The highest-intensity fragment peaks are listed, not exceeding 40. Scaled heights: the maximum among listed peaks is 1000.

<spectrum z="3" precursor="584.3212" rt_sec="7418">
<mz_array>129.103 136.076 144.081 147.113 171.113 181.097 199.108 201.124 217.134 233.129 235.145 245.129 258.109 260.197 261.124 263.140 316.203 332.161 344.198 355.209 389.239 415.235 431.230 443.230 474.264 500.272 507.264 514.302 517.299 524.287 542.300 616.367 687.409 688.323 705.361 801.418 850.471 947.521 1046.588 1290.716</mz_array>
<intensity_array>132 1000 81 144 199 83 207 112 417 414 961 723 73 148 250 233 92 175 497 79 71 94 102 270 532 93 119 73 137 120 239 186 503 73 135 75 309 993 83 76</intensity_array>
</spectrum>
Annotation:
ion	m/z
y1-H2O	129.103
immonium Y	136.076
y1	147.113
int. AV	171.113
int. PT-H2O	181.097
int. PT	199.108
int. PY-CO	233.129
a2	235.145
b2-H2O	245.129
int. QE	258.109
y2	260.197
int. PY	261.124
b2	263.140
int. PYA	332.161
int. PFV	344.198
y3	389.239
int. VPYA	431.230
b4-H2O	443.230
y8²⁺	474.264
y4-NH3	500.272
int. FVPY	507.264
y4	517.299
int. PTPFV	542.300
y5	616.367
y6	687.409
b6	705.361
y7	850.471
y8	947.521
y9	1046.588
y11	1290.716
Assignment: YVPTPFVPYAVQELK (confidence 99%)
Molecular formula: C86H127N17O22
Monoisotopic mass: 1749.9342 Da
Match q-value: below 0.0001

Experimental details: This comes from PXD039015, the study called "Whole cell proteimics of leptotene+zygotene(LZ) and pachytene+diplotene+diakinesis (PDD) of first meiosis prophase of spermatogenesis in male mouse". The sample derives from Mus musculus. The study asks how L-2-hydroxyglutarate made by the testis-specific lactate dehydrogenase C affects centromeres and heterochromatin during male meiosis. This dataset compares whole-cell proteomes of FACS-sorted leptotene/zygotene cells with pachytene/diplotene/diakinesis germ cells from reporter mouse testes, with five to six replicates per stage. Digestion protease: trypsin. The measurements used Q Exactive Plus as the mass spectrometer and HCD for fragmentation.